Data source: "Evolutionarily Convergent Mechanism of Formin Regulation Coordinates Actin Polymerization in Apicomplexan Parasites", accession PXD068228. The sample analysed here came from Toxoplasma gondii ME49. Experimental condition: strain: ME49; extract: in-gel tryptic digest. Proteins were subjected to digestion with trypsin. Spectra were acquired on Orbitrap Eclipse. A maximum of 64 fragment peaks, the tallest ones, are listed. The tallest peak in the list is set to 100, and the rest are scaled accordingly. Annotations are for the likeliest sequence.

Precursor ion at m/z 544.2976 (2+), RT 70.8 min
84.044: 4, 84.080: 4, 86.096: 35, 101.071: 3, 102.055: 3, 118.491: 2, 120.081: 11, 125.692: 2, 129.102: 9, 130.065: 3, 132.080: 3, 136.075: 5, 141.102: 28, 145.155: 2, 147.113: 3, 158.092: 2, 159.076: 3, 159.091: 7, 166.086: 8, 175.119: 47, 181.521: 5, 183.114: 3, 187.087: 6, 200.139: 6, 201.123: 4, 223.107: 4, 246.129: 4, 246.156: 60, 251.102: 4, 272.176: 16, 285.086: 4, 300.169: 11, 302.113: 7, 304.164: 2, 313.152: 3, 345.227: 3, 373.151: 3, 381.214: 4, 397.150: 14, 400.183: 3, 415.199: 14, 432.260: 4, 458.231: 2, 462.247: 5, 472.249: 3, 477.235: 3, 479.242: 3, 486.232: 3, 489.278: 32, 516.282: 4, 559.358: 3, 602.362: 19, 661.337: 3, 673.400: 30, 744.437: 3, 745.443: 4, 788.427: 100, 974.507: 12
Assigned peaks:
- y1, 175.119
- y3, 345.227
- y4, 432.260
- y5, 489.278
- y6, 602.362
- y7, 673.400
- y8, 788.427
- y9, 974.507
- b2, 300.169
- b3, 415.199
- b4, 486.232
- y1-NH3, 158.092
- y5-NH3, 472.249
- y9-NH3++, 479.242
- a2, 272.176
- int(WD), 302.113
- int(WDA), 373.151
- imm L/I, 86.096
- imm W, 159.091
Possible identities:
* LWDAIGSGLR (0.99)
PTMs: none
Chemical formula: C49H78N14O14
Calculated monoisotopic mass: 1086.5822 Da
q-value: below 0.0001
Organism: Toxoplasma gondii
Order not shown by the fragments: G8-L9